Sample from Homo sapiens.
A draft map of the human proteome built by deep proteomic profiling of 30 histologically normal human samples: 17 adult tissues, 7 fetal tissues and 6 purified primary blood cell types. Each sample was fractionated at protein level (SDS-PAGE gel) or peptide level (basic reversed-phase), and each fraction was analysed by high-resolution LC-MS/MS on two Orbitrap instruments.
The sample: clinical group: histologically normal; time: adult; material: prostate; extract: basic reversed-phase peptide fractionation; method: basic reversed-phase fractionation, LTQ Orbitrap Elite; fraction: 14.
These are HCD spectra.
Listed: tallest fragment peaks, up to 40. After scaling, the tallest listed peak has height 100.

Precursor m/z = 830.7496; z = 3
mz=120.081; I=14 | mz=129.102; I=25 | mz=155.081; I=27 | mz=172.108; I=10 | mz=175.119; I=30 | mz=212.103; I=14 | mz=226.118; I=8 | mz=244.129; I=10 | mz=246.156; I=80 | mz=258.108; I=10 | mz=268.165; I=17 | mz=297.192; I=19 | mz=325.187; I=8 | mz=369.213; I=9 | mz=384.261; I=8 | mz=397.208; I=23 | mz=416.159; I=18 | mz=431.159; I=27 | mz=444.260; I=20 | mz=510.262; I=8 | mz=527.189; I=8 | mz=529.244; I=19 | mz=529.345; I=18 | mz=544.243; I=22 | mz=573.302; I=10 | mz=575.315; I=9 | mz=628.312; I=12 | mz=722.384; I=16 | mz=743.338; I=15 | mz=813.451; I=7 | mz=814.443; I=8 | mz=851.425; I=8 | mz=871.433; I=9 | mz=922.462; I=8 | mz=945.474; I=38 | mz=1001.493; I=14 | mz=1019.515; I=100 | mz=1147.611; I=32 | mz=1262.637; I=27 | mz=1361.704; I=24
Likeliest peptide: FGPGLEPTGC(cam)IVDKPAEFTIDAR (confidence 99%)
Modified residues: carbamidomethylation on C10; Formula: C111H172N28O35S; Theoretical neutral mass: 2489.2261 Da; Precursor error: +0.4 ppm; Share of listed intensity explained: 71%; Source protein: Filamin-C (FLNC, Q14315)
Assigned peaks: 175.119: y1, 246.156: y2, 575.315: y5, 722.384: y6, 851.425: y7, 922.462: y8, 1019.515: y9, 510.262: y9(2+), 1147.611: y10, 1262.637: y11, 1361.704: y12, 945.474: y17(2+), 155.081: GP internal, 212.103: GPG internal, 244.129: DK internal, 268.165: PGL internal, 297.192: KPA internal, 325.187: GPGL internal, 397.208: PGLE internal, 416.159: PTGC(cam) internal, 529.244: PTGC(cam)I internal, 628.312: PTGC(cam)IV internal, 120.081: Imm-F